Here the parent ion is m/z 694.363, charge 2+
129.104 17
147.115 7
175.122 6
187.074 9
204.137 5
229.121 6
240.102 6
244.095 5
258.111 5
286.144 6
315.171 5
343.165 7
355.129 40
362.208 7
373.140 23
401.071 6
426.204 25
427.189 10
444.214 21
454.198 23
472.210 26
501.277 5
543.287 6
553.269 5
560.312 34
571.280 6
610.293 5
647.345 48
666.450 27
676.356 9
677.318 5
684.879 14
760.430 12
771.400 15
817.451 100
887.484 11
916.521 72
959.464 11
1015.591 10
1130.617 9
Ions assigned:
mz,ion
147.115,y(1) +K
204.137,y(2) +G
362.208,y(4) +GT
560.312,y(6) +PT
647.345,y(7) +S
760.430,y(8) +I
817.451,y(9) +G
916.521,y(10) +V
1015.591,y(11) +V
1130.617,y(12) +D
187.074,b(2) +EG
258.111,b(3) +A
373.140,b(4) +D
472.210,b(5) +V
571.280,b(6) +V
129.104,y(1)-H2O
543.287,y(6)-NH3
315.171,y(7)-H2O++
240.102,b(3)-H2O
355.129,b(4)-H2O
454.198,b(5)-H2O
553.269,b(6)-H2O
610.293,b(7)-H2O
444.214,a(5)
244.095,internal-GAD
286.144,internal-ADV
343.165,internal-GADV
Peptide call: EGADVVGISPTGTGK (0.90)
Formula: C58H98N16O23
Calculated mass: 1386.6991 Da
Explained intensity: 78%
Taxon: Carnobacterium maltaromaticum
Measured neutral mass: 1386.711 Da
Order taken from the database: E1-G2, P10-T11, G12-T13

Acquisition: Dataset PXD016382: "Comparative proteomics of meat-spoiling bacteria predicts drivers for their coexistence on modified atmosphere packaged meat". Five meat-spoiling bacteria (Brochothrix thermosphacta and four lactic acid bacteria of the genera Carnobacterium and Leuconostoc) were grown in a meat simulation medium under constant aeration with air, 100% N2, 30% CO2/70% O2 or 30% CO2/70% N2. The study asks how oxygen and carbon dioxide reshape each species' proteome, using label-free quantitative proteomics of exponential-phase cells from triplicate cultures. Conditions of this sample: material: bacterial cells; medium: meat simulation medium; time: exponential growth phase. The peptides result from digestion with trypsin. Spectra were recorded on Q Exactive HF-X using HCD fragmentation.